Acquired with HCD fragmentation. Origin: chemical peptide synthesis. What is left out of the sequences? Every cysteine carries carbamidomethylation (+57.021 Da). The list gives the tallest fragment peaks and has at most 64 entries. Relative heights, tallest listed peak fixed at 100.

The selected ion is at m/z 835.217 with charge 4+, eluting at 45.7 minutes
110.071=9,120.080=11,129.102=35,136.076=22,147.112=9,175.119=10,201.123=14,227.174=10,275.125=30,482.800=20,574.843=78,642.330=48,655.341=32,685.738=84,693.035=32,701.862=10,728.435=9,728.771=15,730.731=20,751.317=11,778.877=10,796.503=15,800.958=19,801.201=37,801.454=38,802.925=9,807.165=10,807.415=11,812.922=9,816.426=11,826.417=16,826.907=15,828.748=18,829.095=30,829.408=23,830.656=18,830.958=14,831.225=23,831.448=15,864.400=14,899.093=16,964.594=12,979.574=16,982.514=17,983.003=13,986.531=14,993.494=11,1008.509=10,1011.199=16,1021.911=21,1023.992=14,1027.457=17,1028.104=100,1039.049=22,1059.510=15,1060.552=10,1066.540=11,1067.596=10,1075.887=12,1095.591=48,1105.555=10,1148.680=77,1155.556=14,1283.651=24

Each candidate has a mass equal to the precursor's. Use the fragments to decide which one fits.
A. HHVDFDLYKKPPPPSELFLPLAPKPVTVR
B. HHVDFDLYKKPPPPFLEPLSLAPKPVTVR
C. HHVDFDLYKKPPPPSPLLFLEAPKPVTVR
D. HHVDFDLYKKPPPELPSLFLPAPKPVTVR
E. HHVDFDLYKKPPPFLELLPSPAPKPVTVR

HHVDFDLYKKPPPFLELLPSPAPKPVTVR, choice E. b and y ions that find a matching peak: 15 for A, 15 for B, 15 for C, 17 for D and 25 for E.

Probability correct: 0.99
Ions assigned: immonium H 110.071; immonium F 120.080; immonium Y 136.076; y1 175.119; VT internal 201.123; LL internal 227.174; b2 275.125; y9^2 482.800; y11^2 574.843; b10^2 642.330; b16^3 655.341; y19^3 685.738; b17^3 693.035; y20^3 728.435; y20^3 isotope 728.771; b18^3 730.731; b6 751.317; y7 796.503; y28^4 800.958; y28^4 isotope 801.201; y28^4 2nd isotope 801.454; precursor-NH3^4 830.958; b7 864.400; y9 964.594; y18^2 979.574; b16^2 982.514; y27^3 1021.911; b8 1027.457; y19^2 1028.104; b17^2 1039.049; y28^3 1067.596; b18^2 1095.591; y11 1148.680; b9 1155.556; b10 1283.651